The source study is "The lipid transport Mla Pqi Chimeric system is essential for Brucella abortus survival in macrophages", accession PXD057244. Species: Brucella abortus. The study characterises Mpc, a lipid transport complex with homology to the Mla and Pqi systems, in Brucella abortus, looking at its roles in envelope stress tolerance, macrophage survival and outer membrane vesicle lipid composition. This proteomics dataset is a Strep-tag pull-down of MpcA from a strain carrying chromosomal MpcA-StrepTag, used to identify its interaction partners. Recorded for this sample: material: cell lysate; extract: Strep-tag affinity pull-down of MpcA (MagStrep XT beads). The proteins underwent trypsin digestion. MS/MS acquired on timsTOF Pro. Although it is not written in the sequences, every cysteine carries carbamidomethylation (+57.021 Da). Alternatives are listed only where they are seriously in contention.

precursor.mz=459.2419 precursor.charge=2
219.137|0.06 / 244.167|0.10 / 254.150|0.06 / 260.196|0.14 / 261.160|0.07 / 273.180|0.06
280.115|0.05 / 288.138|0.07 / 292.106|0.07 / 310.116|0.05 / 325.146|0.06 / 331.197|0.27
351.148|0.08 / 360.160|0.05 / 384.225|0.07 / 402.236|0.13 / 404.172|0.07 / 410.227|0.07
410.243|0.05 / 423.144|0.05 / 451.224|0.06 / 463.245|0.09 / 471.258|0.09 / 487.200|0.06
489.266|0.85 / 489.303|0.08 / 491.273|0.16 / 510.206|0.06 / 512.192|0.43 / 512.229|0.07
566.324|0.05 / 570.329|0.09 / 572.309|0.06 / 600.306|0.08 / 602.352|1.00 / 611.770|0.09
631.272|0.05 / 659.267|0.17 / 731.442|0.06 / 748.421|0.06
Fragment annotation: 244.167 (y2), 331.197 (y3), 402.236 (y4), 489.266 (y5), 602.352 (y6), 384.225 (y4-H2O), 471.258 (y5-H2O), 288.138 (a2)
Top candidate: EWISASPK - 99%
Precursor error: +4.2 ppm; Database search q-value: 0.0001; Taxon: Brucella abortus; Residues the ladder does not order: E1-W2, P7-K8